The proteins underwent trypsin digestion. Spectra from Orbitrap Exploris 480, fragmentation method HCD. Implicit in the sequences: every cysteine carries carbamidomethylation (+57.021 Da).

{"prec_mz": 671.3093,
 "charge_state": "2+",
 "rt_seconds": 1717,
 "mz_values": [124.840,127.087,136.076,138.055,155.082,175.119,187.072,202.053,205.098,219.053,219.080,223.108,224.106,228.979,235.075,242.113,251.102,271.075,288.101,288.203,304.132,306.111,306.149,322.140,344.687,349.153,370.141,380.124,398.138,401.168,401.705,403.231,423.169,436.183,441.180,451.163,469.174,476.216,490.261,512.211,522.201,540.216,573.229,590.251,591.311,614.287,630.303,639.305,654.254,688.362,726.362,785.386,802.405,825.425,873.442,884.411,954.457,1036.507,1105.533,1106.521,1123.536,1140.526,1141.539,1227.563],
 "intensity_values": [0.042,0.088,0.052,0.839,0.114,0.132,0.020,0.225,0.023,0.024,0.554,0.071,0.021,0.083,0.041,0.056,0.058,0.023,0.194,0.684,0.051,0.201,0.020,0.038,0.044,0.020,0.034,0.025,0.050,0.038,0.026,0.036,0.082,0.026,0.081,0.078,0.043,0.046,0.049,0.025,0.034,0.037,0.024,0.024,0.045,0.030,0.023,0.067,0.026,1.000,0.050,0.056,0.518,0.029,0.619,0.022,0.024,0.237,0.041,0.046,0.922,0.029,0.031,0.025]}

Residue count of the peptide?
The peptide is 12 residues long.

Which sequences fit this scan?
AM[+15.9949]SYANPTSDIR
Confidence in the match: 99%

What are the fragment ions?
y1+ 175.119, y2+ 288.203, y3+ 403.231, y4+ 490.261, y5+ 591.311, y6+ 688.362, y6++ 344.687, y7+ 802.405, y7++ 401.705, y8+ 873.442, y9+ 1036.507, y10+ 1123.536, b2+ 219.080, b3+ 306.111, b4+ 469.174, b5+ 540.216, b6+ 654.254, y7-NH3+ 785.386, y10-H2O+ 1105.533, y10-NH3+ 1106.521, b2-CH4SO+ 155.082, b3-CH4SO+ 242.113, b3-H2O+ 288.101, b4-H2O+ 451.163, b5-CH4SO+ 476.216, b5-H2O+ 522.201, a4+ 441.180, parent-CH4SO++ 639.305, SY-CO internal 223.108, M[+15.9949]S internal 235.075, SY internal 251.102, SYA-H2O internal 304.132, SYA internal 322.140, YAN internal 349.153, M[+15.9949]SY-H2O internal 380.124, M[+15.9949]SY internal 398.138, PTSD internal 401.168, SYAN internal 436.183, Imm-Y 136.076

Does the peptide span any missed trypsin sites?
Zero missed sites.